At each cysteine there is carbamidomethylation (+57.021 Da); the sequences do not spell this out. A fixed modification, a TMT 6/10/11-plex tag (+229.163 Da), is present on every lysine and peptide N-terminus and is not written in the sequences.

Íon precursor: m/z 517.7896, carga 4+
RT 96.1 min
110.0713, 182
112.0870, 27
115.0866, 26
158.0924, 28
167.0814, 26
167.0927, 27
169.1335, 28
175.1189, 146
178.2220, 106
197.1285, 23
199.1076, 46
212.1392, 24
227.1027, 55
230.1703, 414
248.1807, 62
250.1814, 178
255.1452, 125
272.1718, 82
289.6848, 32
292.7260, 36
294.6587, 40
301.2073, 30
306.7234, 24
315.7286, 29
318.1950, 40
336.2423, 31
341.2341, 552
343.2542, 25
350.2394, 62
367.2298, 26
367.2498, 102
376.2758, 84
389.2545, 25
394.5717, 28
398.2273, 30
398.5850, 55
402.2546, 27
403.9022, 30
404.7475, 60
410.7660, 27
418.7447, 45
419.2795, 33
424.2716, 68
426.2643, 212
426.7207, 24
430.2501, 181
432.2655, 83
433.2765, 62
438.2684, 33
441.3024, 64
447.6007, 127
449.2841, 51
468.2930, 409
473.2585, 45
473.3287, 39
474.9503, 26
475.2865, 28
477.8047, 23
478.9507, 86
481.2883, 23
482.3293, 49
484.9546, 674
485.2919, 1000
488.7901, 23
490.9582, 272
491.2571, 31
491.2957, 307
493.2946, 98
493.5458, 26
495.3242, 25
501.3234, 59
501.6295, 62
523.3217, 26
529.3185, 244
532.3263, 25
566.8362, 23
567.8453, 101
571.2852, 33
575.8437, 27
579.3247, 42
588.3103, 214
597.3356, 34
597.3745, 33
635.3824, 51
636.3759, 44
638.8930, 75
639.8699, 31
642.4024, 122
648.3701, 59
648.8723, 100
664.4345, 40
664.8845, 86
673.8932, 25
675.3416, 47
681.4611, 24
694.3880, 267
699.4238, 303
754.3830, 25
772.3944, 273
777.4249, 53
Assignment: AEVLGHKT(+79.97)PEPVPR, very high, 99%
Modifications: phosphorylation on T8; Error: +0.4 ppm; Order taken from the database: P11-V12
Peak labels:
H immonium	110.0713
R-NH3 immonium	112.0870
y1-NH3	158.0924
y1	175.1189
cleaved tag	230.1703
y2-NH3	255.1452
y2	272.1718
b1	301.2073
b7+++	398.5850
a2	402.2546
b6++	418.7447
b2	430.2501
y4	468.2930
precursor-H3PO4++++	493.2946
precursor-H3PO4++++ iso1	493.5458
a3	501.3234
b3	529.3185
y8-H3PO4++	567.8453
y5-H2O	579.3247
y5	597.3356
b7++	597.3745
y9-H3PO4++	636.3759
b8-H3PO4++	638.8930
b4	642.4024
y10-H3PO4++	664.8845
y6	694.3880
b5	699.4238
y7-H3PO4	777.4249

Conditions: Material from Mus musculus was analysed. Sample details: strain: mouse embryonic fibroblasts; material: cells; medium: 25 mM glucose medium; extract: Fe-NTA phosphopeptide enrichment; mixed genotypes: IRE1 knockout and IRE1 knockout with IRE1-HA re-expression. Peptides were produced with trypsin as the protease. Instrument: Orbitrap Fusion Lumos (fragmentation by HCD).